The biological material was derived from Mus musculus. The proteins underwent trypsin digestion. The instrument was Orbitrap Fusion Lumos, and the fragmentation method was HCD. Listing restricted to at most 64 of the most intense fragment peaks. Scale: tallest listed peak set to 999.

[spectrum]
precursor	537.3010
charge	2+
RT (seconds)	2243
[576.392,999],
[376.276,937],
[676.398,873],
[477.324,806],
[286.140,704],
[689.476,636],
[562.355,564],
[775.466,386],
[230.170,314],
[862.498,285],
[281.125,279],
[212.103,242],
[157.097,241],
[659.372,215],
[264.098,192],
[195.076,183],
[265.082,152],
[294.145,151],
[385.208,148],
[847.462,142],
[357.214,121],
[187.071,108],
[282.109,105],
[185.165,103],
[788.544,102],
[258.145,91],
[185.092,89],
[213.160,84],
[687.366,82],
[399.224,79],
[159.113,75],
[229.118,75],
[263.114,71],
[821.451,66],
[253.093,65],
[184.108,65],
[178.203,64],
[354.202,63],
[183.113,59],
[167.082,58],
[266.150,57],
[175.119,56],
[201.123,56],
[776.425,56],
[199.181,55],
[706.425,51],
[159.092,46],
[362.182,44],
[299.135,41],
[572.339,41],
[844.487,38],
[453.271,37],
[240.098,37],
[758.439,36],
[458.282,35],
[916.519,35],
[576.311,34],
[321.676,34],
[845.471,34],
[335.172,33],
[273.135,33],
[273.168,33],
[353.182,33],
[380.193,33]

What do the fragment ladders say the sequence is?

Precursor: m/z 537.3010; charge: 2+; neutral mass: 1072.587 Da.

The y ladder begins at 19.018 (water plus a proton) and is read from the C-terminus:
y1 376.276: +357.258 = K(+229.16)
y2 562.355: +186.079 = W
y3 676.398: +114.043 = N
y4 775.466: +99.068 = V
y5 862.498: +87.032 = S
Delta (MH+ - last y): 211.10 = a gap, perhaps N + P

We read the b series from the N-terminus, starting from a proton (1.007):
b2 212.103: +211.096 = a gap, perhaps N + P
b3 299.135: +87.032 = S

Combined: (211.096 Da)SVNWK[TMT6plex]. These steps give only the mass of each gap.

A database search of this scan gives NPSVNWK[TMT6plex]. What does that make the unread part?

211.096 Da is NP, whose residues add up to 211.096.
Total: 1072.587 Da calculated, 1072.587 Da from the precursor.

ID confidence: 99%
Assigned peaks: y1 376.276 | y3 676.398 | y2 562.355 | y4 775.466 | tag ion 230.170 | y5 862.498 | b3-H2O 281.125 | b2 212.103 | y3-NH3 659.372 | b2-NH3 195.076 | b3-NH3 282.109 | a2 184.108 | imm. W 159.092 | b3 299.135 | y5-H2O 844.487 | y4-NH3 758.439 | y5-NH3 845.471 | b4-H2O 380.193